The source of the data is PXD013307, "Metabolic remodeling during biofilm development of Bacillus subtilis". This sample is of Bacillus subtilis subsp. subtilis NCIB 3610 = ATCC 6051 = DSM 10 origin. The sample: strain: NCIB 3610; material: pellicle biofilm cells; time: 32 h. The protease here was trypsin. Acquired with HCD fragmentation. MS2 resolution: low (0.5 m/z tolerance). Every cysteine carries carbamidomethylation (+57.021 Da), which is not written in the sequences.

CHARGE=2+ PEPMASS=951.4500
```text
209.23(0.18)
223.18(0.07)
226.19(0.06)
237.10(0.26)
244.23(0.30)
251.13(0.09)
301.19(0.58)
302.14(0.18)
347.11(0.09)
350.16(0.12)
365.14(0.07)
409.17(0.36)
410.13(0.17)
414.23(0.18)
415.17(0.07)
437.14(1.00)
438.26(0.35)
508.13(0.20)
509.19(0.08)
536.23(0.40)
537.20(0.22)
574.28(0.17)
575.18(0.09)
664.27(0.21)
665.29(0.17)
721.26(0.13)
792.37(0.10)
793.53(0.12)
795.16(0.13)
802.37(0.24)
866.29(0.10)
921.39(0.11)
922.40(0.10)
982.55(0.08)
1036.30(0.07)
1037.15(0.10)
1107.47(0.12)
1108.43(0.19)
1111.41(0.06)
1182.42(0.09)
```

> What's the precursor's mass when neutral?
First m/z − 1.00728, then × 2: 1900.885 Da.

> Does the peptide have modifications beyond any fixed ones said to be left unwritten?
The answer is no.

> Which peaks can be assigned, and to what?
- 244.23: y2+ +PK
- 301.19: y3+ +G
- 414.23: y4+ +I
- 574.28: y5+ +C
- 721.26: y6+ +F
- 792.37: y7+ +A
- 921.39: y8+ +E
- 1036.30: y9+ +D
- 1107.47: y10+ +A
- 802.37: y14++
- 437.14: b4+
- 536.23: b5+ +V
- 664.27: b6+ +Q
- 866.29: b8+ +MA
- 226.19: y2-H2O+
- 409.17: a4+
- 438.26: b4+ M+1

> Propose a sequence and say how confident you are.
DALHVQMADEAFCIGPK (0.99)